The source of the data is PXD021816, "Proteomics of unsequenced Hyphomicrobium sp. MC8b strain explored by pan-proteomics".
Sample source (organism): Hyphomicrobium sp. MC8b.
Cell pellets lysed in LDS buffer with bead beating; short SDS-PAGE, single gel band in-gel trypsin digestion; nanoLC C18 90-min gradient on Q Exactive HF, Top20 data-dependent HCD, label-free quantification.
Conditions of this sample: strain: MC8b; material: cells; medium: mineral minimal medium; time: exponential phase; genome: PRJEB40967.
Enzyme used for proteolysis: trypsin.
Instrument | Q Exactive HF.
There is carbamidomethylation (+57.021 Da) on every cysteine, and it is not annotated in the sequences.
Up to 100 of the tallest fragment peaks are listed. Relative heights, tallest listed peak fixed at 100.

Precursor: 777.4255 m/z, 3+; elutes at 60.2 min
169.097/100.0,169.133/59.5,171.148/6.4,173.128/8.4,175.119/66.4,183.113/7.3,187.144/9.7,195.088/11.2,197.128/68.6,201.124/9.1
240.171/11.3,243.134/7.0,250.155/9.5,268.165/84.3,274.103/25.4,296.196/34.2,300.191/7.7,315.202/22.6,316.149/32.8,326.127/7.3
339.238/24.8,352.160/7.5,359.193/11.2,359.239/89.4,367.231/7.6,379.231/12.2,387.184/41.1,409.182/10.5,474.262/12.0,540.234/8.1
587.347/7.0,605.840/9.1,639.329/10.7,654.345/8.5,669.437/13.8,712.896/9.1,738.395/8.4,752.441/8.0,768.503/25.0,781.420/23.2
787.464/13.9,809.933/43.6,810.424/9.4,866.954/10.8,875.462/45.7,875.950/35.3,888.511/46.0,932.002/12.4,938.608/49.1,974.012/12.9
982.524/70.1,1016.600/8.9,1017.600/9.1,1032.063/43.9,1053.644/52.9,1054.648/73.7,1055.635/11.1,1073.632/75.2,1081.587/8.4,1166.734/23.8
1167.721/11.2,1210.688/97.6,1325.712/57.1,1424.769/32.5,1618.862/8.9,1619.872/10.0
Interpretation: APVVTIMGHVDHGKTSLLDAIR (prob. 0.99)
Mods: none
Chemical formula: C102H172N30O30S
Monoisotopic mass: 2329.2576 Da
Mass error: -1.3 ppm
Explained intensity: 72%
Bond coverage: 18 of 21
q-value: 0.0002
Measured neutral mass: 2329.255 Da
Residues whose order the peaks leave open: A1-P2, S16-L17, A20-I21
Interpreted peaks: 169.10 = b2 | 169.13 = int PV-CO | 173.13 = int VT-CO | 175.12 = y1 | 183.11 = int VT-H2O | 195.09 = int GH | 197.13 = int PV | 201.12 = int VT | 240.17 = a3 | 250.16 = b3-H2O | 268.17 = b3 | 296.20 = int PVV | 300.19 = int VVT | 326.13 = int MGH | 339.24 = a4 | 352.16 = int HVD | 359.24 = y3 | 367.23 = b4 | 409.18 = int GHVD | 474.26 = y4 | 587.35 = y5 | 605.84 = y11++ | 654.35 = y12-H2O++ | 712.90 = y13++ | 781.42 = y14++ | 787.46 = y7 | 809.93 = y15++ | 866.95 = y16-NH3++ | 875.46 = y16++ | 888.51 = y8 | 932.00 = y17++ | 974.01 = y18-NH3++ | 982.52 = y18++ | 1016.60 = y9 | 1017.60 = y9 isotope | 1032.06 = y19++ | 1055.64 = y10-H2O | 1073.63 = y10 | 1081.59 = y20++ | 1210.69 = y11 | 1325.71 = y12 | 1424.77 = y13 | 1618.86 = y15 | 1619.87 = y15 isotope